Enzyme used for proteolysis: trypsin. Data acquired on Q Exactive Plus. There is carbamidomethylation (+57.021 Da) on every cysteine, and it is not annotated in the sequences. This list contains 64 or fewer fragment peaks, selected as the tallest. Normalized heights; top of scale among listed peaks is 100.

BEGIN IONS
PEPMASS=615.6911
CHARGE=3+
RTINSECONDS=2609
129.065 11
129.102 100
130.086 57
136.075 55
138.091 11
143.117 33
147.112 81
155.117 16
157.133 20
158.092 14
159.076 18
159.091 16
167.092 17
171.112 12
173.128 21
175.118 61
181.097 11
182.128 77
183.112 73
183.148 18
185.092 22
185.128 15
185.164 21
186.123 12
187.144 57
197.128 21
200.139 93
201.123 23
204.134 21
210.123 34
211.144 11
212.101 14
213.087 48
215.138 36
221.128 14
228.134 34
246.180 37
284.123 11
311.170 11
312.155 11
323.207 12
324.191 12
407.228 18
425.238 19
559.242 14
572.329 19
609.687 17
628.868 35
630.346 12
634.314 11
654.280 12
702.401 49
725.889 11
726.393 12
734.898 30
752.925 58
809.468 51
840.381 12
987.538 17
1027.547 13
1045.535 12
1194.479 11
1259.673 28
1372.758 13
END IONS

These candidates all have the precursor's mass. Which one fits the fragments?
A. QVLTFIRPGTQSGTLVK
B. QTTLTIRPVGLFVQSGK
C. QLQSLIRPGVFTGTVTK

The answer is QVLTFIRPGTQSGTLVK, option A. How many b and y ions does each candidate match? 9 for A, 2 for B and 1 for C.

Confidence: secure
Fragment assignments: 129.10 = y1-18, 130.09 = y1-17, 147.11 = y1, 200.14 = a2, 210.12 = b2-18, 228.13 = b2, 246.18 = y2, 323.21 = b3-18, 324.19 = b3-17, 425.24 = b4-17, 572.33 = y11^2, 609.69 = precursor-18^3, 628.87 = y12^2, 702.40 = y13^2, 734.90 = b14-18^2, 752.93 = y14^2, 809.47 = y15^2, 987.54 = y10